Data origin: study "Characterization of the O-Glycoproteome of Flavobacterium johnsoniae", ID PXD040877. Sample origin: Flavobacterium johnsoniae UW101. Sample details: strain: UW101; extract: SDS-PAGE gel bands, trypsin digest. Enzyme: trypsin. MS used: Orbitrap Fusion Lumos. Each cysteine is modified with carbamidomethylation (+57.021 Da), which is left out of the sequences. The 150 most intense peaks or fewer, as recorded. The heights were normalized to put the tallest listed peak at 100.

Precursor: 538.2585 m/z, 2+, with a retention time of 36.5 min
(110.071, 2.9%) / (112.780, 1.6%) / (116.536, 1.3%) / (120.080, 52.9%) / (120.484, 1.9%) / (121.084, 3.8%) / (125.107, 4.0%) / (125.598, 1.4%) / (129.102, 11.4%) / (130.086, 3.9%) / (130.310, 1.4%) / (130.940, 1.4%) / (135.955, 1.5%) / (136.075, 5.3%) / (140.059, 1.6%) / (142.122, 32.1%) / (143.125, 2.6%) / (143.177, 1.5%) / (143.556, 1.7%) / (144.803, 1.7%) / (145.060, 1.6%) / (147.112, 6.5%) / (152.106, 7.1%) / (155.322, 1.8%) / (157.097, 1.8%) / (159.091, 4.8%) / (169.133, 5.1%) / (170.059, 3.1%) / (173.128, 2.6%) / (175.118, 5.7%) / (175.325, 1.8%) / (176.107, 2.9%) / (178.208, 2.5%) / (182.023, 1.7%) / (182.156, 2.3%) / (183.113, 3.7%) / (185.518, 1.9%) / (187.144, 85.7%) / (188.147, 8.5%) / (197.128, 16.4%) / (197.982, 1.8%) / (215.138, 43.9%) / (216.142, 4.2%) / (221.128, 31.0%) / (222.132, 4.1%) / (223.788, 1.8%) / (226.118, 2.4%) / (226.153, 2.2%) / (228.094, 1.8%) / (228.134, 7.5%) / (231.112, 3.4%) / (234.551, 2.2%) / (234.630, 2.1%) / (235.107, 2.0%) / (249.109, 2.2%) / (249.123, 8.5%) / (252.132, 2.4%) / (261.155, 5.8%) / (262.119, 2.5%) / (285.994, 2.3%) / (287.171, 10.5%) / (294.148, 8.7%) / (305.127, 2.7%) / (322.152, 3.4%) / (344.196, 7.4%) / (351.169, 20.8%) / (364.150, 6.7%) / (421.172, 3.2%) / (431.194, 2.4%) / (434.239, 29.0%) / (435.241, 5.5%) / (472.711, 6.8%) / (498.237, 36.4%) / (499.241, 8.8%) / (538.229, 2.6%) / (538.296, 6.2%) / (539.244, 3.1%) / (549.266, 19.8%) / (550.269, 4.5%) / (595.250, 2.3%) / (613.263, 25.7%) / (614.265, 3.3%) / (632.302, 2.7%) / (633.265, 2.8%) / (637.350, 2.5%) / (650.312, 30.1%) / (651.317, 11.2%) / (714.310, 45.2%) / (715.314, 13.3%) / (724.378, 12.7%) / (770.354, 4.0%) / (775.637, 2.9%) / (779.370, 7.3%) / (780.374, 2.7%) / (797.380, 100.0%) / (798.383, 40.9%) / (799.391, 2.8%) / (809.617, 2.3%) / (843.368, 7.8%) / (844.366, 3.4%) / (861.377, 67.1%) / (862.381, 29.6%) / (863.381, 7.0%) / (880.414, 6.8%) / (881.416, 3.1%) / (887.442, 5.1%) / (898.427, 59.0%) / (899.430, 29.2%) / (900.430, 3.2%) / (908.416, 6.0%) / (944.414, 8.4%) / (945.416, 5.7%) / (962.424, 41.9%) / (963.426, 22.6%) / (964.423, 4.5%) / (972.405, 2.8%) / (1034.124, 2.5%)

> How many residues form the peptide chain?
It contains 9 residues.

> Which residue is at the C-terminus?
Lysine, symbol K.

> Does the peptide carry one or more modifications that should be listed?
Yes, record oxidation on M8.

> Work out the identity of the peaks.
147.112 y_1, 294.148 y_2, 351.169 y_3, 498.237 y_4, 613.263 y_5, 714.310 y_6, 861.377 y_7, 431.194 y_7(2+), 962.424 y_8, 215.138 b_2, 129.102 y_1-H2O, 130.086 y_1-NH3, 287.171 y_3-CH4SO, 434.239 y_4-CH4SO, 549.266 y_5-CH4SO, 595.250 y_5-H2O, 650.312 y_6-CH4SO, 797.380 y_7-CH4SO, 843.368 y_7-H2O, 898.427 y_8-CH4SO, 944.414 y_8-H2O, 472.711 y_8-H2O(2+), 197.128 b_2-H2O, 344.196 b_3-H2O, 187.144 a_2, 221.128 int. TF-CO, 231.112 int. TF-H2O, 249.123 int. TF, 364.150 int. FTD, 421.172 int. TDFG, 120.080 immonium F, 121.084 immonium F+i, 188.147 a_2+i, 216.142 b_2+i, 222.132 int. TF-CO+i, 435.241 y_4-CH4SO+i, 499.241 y_4+i, 550.269 y_5-CH4SO+i, 614.265 y_5+i, 651.317 y_6-CH4SO+i, 715.314 y_6+i, 798.383 y_7-CH4SO+i, 799.391 y_7-CH4SO+2i, 844.366 y_7-H2O+i, 862.381 y_7+i, 863.381 y_7+2i, 899.430 y_8-CH4SO+i, 900.430 y_8-CH4SO+2i, 945.416 y_8-H2O+i, 963.426 y_8+i, 964.423 y_8+2i

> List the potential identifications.
ITFTDFGM[Oxidation]K
Confidence in the match: very strong, 99%

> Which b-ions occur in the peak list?
b2.

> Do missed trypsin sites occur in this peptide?
The peptide contains none.

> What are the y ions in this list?
y1, y2, y3, y4, y5, y6, y7 and y8.